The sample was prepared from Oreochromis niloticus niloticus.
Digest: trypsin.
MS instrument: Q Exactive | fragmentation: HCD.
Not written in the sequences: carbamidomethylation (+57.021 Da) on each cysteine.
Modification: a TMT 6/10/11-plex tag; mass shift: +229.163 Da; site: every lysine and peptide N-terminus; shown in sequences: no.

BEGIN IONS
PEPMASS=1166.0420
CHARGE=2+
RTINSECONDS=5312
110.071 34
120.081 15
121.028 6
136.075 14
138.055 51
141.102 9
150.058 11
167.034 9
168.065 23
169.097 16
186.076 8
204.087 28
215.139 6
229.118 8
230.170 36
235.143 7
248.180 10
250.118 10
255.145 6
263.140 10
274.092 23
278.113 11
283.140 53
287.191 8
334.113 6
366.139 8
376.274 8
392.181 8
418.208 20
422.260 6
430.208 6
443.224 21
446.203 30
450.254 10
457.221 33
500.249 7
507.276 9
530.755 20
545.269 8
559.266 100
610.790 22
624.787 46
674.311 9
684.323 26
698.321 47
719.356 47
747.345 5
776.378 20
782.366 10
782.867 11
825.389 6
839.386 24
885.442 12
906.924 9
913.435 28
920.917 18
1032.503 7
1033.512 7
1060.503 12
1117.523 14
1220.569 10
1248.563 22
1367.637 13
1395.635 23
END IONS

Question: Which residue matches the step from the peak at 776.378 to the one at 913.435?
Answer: Gap of 137.057 observed, consistent with residue mass 137.059 for histidine (H).

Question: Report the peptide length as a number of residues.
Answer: A total of 19 residues.

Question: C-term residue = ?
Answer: Methionine, i.e. M.

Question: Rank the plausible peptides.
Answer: GYGPDGHFGMFPANYVELM
Conf.: 99%

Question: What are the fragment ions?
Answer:
110.071  imm. H
120.081  imm. F
136.075  imm. Y
141.102  int(PA-CO)
150.058  y(1)
169.097  int(PA)
229.118  int(VE)
230.170  tag ion
250.118  int(NY-CO)
263.140  y(2)
278.113  int(NY)
283.140  int(PAN)
287.191  b(1)
392.181  y(3)
422.260  a(2)
430.208  int(FPAN)
446.203  int(PANY)
450.254  b(2)
507.276  b(3)
545.269  int(PANYV)
559.266  b(9)++
624.787  b(10)++
674.311  int(PANYVE)
698.321  b(11)++
719.356  b(5)
776.378  b(6)
782.366  b(13)++
782.867  b(13)++ isotope
885.442  a(7)
913.435  b(7)
920.917  b(15)++
1032.503  a(8)
1033.512  a(8) isotope
1060.503  b(8)
1117.523  b(9)
1220.569  a(10)
1248.563  b(10)
1367.637  a(11)
1395.635  b(11)